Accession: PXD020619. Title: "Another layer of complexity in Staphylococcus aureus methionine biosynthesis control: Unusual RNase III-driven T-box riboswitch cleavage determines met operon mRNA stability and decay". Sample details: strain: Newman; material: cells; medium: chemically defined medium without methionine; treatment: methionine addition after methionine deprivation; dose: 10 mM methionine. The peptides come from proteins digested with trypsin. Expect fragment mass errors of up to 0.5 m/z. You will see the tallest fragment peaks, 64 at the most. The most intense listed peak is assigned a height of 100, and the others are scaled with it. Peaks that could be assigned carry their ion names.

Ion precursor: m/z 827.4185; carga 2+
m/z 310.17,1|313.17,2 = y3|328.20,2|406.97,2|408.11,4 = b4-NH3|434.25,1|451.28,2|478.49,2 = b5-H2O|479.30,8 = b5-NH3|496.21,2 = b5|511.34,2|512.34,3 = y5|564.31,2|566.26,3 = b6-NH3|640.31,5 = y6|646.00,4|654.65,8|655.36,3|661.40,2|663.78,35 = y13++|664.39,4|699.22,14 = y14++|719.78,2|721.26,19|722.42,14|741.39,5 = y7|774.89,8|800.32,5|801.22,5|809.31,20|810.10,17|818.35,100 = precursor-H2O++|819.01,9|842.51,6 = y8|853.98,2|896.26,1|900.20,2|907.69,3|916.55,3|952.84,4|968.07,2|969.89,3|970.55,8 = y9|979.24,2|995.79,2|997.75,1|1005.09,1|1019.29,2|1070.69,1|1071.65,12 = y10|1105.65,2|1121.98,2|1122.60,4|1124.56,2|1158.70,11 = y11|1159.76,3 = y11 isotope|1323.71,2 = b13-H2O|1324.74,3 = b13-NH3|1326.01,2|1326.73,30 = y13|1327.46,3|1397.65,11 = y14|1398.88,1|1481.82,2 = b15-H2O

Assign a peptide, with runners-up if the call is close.
  QQAPASTQTTQQASAK[Label:13C(6)15N(2)] (prob. 99%)

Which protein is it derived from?
Dihydrolipoyllysine-residue succinyltransferase component of 2-oxoglutarate dehydrogenase complex (sucB, A0A0H3K835), residues 163 to 178.

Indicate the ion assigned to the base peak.
The peak at m/z 818.35 belongs to precursor-H2O++, i.e. the whole peptide after loss of water.

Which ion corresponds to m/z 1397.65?
The peak at m/z 1397.65 is assigned to y14, which represents the last 14 residues (APASTQTTQQASAK), charge 1+.